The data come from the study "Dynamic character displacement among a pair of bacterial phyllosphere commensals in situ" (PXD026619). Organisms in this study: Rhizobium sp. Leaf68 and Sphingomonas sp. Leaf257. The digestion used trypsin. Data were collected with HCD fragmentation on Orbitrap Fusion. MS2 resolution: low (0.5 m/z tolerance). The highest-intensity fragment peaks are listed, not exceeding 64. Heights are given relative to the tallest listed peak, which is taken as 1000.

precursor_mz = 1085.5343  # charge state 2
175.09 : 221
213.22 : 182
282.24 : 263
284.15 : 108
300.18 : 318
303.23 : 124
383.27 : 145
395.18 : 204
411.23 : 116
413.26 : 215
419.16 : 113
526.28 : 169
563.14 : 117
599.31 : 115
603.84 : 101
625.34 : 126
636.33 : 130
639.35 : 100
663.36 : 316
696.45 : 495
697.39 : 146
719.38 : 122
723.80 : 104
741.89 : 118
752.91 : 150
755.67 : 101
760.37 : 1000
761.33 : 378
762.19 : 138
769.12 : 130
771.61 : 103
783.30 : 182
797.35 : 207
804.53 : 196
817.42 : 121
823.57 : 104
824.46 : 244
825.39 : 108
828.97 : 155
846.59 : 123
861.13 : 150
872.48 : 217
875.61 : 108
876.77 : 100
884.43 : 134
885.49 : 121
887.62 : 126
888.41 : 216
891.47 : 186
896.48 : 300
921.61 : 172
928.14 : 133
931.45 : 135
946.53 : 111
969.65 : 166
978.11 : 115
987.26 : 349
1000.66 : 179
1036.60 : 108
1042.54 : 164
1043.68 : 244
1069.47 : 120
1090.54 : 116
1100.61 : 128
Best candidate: IVSITENGADAGGPQPPM(+15.99)MLR (0.70); alternatively IVSITENGADAGGPQPPM(+15.99)MIR (0.25)
The I/L forms fit the peaks equally well.
Ions assigned for the first candidate:
  175.09 y_1+
  213.22 b_2+
  282.24 b_3-H2O+
  300.18 b_3+
  395.18 b_4-H2O+
  413.26 b_4+
  419.16 y_3+
  625.34 b_6-H2O+
  663.36 y_5+
  760.37 y_6+
  761.33 y_6+ isotope
  797.35 b_8-NH3+
  828.97 y_16++
  885.49 b_9+
  888.41 y_7+
  1042.54 y_9+